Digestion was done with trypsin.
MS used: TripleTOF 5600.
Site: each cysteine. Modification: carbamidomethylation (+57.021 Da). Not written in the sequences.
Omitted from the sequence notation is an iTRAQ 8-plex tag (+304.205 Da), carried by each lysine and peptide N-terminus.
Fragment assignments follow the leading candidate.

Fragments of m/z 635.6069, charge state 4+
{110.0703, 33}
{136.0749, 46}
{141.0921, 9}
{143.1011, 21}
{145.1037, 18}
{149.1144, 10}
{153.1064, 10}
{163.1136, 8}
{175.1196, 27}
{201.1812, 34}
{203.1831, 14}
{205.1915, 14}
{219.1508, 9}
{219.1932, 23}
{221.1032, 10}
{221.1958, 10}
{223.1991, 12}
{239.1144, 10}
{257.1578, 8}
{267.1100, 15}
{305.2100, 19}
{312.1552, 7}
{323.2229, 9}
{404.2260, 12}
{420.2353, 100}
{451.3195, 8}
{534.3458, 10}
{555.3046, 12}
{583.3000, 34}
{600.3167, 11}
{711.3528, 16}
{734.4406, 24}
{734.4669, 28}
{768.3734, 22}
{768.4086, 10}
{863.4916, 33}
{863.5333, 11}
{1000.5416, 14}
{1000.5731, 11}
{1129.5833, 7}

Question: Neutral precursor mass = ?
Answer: Computed: 2538.398 Da. Method: (m/z − 1.00728) × 4.

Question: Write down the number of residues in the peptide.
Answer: Length: 16 residues.

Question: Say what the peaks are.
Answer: b1 = 420.2353 | Y immonium = 136.0749 | b2 = 583.3000 | H immonium = 110.0703 | y7 = 863.4916 | y6 = 734.4669 | y1 = 175.1196 | b4 = 768.3734 | cleaved tag = 305.2100 | b3 = 711.3528 | y3-NH3 = 404.2260 | a2 = 555.3046 | y8 = 1000.5731 | y4 = 534.3458 | y2-NH3 = 257.1578 | y9 = 1129.5833

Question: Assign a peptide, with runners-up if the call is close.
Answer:
1. DYQGPLKEHEVTIFVR - secure, 99%

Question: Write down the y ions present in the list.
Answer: y1, y4, y6, y7, y8 and y9.

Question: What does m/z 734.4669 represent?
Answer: m/z 734.4669 corresponds to y6, i.e. the last 6 residues (VTIFVR), charge 1+.